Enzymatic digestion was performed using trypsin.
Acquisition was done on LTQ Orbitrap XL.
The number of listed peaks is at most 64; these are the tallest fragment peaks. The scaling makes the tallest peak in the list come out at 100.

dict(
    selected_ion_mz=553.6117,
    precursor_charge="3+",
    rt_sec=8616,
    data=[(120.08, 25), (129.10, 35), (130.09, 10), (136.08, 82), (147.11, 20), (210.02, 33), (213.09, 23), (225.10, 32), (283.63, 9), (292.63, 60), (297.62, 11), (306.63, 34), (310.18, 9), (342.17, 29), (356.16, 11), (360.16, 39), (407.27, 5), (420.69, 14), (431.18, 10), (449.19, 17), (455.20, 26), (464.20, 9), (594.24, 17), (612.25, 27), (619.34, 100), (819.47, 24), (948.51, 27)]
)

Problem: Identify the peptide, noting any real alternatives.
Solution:
- HSHSYVESLPDFIK [very high]

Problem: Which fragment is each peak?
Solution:
* 120.08 = imm(F)
* 129.10 = y1-H2O
* 130.09 = y1-NH3
* 136.08 = imm(Y)
* 147.11 = y1
* 213.09 = PD internal
* 225.10 = b2
* 297.62 = b5-H2O 2+
* 306.63 = b5 2+
* 310.18 = y5 2+
* 356.16 = b6 2+
* 360.16 = PDF internal
* 407.27 = y3
* 420.69 = b7 2+
* 431.18 = b4-H2O
* 449.19 = b4
* 455.20 = b8-H2O 2+
* 464.20 = b8 2+
* 594.24 = b5-H2O
* 612.25 = b5
* 619.34 = y5
* 819.47 = y7
* 948.51 = y8